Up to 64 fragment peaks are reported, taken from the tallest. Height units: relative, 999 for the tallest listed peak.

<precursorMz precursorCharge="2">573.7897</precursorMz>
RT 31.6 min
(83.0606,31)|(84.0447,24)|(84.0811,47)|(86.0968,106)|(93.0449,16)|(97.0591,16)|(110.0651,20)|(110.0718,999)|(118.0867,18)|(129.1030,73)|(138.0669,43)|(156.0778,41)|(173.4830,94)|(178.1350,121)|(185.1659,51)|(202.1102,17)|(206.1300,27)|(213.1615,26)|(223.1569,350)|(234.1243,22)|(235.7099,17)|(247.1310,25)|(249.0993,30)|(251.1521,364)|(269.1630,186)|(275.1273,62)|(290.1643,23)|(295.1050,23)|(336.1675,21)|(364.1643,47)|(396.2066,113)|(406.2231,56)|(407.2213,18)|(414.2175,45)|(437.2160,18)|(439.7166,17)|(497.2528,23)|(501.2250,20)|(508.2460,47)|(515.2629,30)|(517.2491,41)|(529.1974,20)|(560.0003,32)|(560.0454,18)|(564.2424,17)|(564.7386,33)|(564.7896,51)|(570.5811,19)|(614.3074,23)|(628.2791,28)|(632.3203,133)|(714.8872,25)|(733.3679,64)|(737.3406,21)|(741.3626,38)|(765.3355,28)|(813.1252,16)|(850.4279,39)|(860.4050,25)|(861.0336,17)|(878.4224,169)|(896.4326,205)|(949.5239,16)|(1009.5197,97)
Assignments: 269.1630 (y2), 406.2231 (y3), 632.3203 (y5), 733.3679 (y6), 896.4326 (y7), 1009.5197 (y8), 251.1521 (b2), 414.2175 (b3), 515.2629 (b4), 741.3626 (b6), 878.4224 (b7), 439.7166 (b7++), 508.2460 (b8++), 614.3074 (y5-H2O), 396.2066 (b3-H2O), 497.2528 (b4-H2O), 860.4050 (b7-H2O), 223.1569 (a2), 850.4279 (a7), 564.7896 (precursor-H2O++), 247.1310 (int(HH-CO)), 275.1273 (int(HH)), 364.1643 (int(PEH)), 501.2250 (int(PEHH)), 84.0447 (immonium E-H2O), 86.0968 (immonium L/I), 110.0718 (immonium H)
Best candidate: HLYTPEHHL (very high, 99%)
Mods: none
Formula: C53H75N15O14
Theoretical neutral mass: 1145.5618 Da
Precursor mass error: +2.7 ppm
Matched intensity: 75%
Bonds covered: 7 of 8
Source protein: TELO2-interacting protein 2 (TTI2, Q6NXR4)
Residues: 299-307
Protein's organism: Homo sapiens
Stretches of unproven order: P5-E6

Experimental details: The specimen is from Homo sapiens. Conditions of this sample: run type: fraction series; strain: SK-N-MC expressing HLA-A*02:01; material: cells; health: Ewing sarcoma; treatment: interferon gamma; dose: 100 IU/mL; time: 24 h; extract: HLA class I peptides (bb7.2 immunoprecipitation); fraction: 5. No protease digestion was performed before the peptides were measured. Mass spectrometer Orbitrap Fusion, fragmentation HCD.